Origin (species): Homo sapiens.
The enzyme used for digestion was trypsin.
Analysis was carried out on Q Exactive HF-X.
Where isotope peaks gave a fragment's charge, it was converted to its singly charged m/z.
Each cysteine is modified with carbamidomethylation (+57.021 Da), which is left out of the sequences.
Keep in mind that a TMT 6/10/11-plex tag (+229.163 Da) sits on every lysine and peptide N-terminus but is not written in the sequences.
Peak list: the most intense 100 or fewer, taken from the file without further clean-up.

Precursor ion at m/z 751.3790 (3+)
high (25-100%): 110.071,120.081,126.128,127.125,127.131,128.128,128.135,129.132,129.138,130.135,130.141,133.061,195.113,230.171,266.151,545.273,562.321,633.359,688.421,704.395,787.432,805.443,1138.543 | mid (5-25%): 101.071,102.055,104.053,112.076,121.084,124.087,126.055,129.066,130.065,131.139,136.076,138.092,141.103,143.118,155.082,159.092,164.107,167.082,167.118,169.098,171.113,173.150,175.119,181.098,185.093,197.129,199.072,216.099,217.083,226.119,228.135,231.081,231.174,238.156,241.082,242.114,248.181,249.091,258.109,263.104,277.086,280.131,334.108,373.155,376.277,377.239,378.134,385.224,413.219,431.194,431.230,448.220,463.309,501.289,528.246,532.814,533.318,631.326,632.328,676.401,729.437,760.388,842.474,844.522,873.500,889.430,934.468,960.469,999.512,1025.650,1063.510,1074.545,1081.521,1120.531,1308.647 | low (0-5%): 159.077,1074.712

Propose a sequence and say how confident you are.
1. FGQAATM(ox)EGIGAIGGTPPAFN (confident, 99%)

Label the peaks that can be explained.
101.071 = Q immonium, 102.055 = E immonium, 104.053 = M immonium, 120.081 = F immonium, 121.084 = F immonium M+1, 126.128 = tag reporter, 127.125 = tag reporter, 127.131 = tag reporter, 128.128 = tag reporter, 128.135 = tag reporter, 129.132 = tag reporter, 129.138 = tag reporter, 130.135 = tag reporter, 130.141 = tag reporter, 131.139 = tag reporter, 133.061 = y(1), 216.099 = int(GGT), 228.135 = int(GIG), 230.171 = intact tag, 231.174 = intact tag M+1, 263.104 = y(2)-NH3, 266.151 = int(PPA), 280.131 = y(2), 334.108 = int(M(ox)EG), 377.239 = b(1), 378.134 = int(TM(ox)E), 413.219 = int(PPAF), 431.194 = y(4)-NH3, 448.220 = y(4), 528.246 = y(5)-NH3, 545.273 = y(5), 562.321 = b(3), 633.359 = b(4), 676.401 = a(5), 704.395 = b(5), 787.432 = b(6)-H2O, 805.443 = b(6), 934.468 = b(7)-H2O, 1063.510 = b(8)-H2O, 1074.545 = b(9)-CH4SO, 1081.521 = b(8), 1120.531 = b(9)-H2O, 1138.543 = b(9), 1308.647 = b(11)

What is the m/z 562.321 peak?
The signal at m/z 562.321 corresponds to b(3), namely the first 3 residues (FGQ), charge 1+.

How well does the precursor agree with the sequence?
Taking 751.3788 as the calculated m/z, the error equals +0.2 ppm.

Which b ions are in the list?
b1, b3, b4, b5, b6, b8, b9 and b11.

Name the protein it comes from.
Non-POU domain-containing octamer-binding protein (NONO, Q15233), residues 435 to 455.